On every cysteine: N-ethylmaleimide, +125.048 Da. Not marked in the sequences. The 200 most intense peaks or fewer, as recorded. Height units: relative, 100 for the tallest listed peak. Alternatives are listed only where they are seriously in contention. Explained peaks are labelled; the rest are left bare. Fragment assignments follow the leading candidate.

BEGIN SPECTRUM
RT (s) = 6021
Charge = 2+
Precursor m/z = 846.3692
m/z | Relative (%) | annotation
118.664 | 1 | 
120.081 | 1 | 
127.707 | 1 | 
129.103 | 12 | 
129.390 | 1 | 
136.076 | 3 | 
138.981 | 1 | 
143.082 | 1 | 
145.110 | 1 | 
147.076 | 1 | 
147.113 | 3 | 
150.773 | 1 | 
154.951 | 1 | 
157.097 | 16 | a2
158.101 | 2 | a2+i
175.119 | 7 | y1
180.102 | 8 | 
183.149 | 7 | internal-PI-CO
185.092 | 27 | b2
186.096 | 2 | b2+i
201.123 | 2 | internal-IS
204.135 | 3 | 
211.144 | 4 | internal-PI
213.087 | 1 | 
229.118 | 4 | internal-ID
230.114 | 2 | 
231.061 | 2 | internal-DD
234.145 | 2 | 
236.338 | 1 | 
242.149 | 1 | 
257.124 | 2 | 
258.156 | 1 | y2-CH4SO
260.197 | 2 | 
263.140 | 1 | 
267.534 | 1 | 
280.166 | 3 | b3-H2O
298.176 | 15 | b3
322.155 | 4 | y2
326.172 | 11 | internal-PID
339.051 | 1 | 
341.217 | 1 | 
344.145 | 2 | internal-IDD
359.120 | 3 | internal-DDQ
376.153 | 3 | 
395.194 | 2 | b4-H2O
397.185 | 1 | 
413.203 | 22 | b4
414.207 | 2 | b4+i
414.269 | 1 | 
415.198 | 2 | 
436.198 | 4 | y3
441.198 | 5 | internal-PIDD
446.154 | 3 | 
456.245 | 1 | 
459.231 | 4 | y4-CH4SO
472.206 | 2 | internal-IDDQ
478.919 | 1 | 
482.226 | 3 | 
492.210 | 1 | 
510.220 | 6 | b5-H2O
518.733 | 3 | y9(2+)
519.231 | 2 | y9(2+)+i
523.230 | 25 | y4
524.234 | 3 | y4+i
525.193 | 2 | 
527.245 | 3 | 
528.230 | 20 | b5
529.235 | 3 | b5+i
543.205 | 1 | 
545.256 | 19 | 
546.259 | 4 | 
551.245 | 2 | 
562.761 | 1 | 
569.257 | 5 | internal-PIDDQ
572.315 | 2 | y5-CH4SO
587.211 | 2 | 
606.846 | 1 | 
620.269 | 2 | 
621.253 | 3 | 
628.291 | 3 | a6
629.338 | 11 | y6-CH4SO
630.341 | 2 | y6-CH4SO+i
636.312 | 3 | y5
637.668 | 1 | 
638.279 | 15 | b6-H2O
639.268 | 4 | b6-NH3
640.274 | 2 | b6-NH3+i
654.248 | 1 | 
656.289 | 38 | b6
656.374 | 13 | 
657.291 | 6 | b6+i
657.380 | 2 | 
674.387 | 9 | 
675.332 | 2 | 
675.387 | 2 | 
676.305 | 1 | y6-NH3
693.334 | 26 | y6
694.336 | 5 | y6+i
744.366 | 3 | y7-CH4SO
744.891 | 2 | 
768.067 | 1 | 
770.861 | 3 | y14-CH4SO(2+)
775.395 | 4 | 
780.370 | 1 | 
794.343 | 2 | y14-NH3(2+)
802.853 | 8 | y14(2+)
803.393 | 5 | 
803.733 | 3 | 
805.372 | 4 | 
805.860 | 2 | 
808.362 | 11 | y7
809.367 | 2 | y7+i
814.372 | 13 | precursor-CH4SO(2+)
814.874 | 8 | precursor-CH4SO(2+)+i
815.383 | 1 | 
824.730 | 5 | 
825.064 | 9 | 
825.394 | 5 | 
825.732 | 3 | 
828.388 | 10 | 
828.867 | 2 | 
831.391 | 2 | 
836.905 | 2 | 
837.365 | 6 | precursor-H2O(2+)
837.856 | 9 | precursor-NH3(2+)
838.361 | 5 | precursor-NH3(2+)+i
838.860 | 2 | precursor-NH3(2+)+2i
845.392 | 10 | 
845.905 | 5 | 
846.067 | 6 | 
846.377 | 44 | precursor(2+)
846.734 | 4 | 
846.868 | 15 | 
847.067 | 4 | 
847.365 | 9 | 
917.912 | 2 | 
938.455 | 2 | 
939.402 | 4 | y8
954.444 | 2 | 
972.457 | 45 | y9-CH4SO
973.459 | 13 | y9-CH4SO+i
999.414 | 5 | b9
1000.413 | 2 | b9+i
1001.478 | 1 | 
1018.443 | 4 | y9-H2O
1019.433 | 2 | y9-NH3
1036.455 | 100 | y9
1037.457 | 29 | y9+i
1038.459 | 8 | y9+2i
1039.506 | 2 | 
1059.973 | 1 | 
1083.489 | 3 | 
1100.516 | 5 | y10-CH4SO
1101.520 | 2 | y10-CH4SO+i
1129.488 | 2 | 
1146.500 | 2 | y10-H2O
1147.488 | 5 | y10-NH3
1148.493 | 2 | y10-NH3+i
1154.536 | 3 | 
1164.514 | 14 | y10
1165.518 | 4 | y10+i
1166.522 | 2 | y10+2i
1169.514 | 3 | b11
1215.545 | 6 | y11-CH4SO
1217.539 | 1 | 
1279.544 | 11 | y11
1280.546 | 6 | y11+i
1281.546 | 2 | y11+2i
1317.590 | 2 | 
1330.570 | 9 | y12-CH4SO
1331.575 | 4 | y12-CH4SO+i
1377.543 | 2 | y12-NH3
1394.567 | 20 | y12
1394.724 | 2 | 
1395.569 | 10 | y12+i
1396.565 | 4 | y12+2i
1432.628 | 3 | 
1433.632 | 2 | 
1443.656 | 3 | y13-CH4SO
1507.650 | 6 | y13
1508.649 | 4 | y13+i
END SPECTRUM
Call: SPIDDQPMDGISNM[Oxidation]R [0.99]
PTMs: oxidation on M14
Molecular formula: C67H110N20O27S2
Precursor error: -3.1 ppm
Explained intensity: 73%
Precursor neutral mass: 1690.724 Da
Likely co-fragmented peptide: LM[Oxidation]DYDTYSANDAIGK, 2+, precursor 846.87. Ions: 147.113 y1, 204.135 y2, 376.153 b3, 654.248 b5, 775.395 y8, 938.455 y9, 1039.506 y10, 1154.536 y11, 1317.590 y12, 1432.628 y13

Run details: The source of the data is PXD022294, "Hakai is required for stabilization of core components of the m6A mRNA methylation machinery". Taxon: Drosophila melanogaster. Recorded for this sample: strain: S2R+; material: cells; genotype: control knockdown (lacZ dsRNA). Proteolysis: trypsin. Measured on Q Exactive Plus (HCD).